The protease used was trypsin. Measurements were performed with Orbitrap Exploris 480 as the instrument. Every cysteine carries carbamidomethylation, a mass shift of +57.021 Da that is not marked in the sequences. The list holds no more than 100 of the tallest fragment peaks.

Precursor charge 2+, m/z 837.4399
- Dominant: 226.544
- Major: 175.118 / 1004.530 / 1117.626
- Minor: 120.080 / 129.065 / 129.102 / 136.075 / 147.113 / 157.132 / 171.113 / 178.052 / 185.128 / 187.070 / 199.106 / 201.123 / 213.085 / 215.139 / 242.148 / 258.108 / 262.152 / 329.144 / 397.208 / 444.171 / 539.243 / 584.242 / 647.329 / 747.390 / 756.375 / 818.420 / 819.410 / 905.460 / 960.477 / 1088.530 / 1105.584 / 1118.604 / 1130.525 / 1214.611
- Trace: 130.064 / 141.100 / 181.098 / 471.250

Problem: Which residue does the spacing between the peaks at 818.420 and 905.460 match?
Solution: Gap: 87.040 | Match: serine (S) | Residue mass: 87.032

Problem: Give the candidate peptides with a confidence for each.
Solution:
1. AGEADIIVSAGVETVSR	firm

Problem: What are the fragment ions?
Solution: 175.118 y1, 262.152 y2, 747.390 y7, 818.420 y8, 905.460 y9, 1004.530 y10, 1117.626 y11, 129.065 b2, 258.108 b3, 329.144 b4, 444.171 b5, 539.243 b6-H2O

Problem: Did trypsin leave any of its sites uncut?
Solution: No site was missed.

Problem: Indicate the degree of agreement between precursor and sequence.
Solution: Error in ppm: +1.2 (calculated m/z 837.4389).

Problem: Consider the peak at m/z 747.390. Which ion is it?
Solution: Peak m/z 747.390 -> y7: the last 7 residues (GVETVSR), charge 1+.

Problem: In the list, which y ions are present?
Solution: y1, y2, y7, y8, y9, y10 and y11.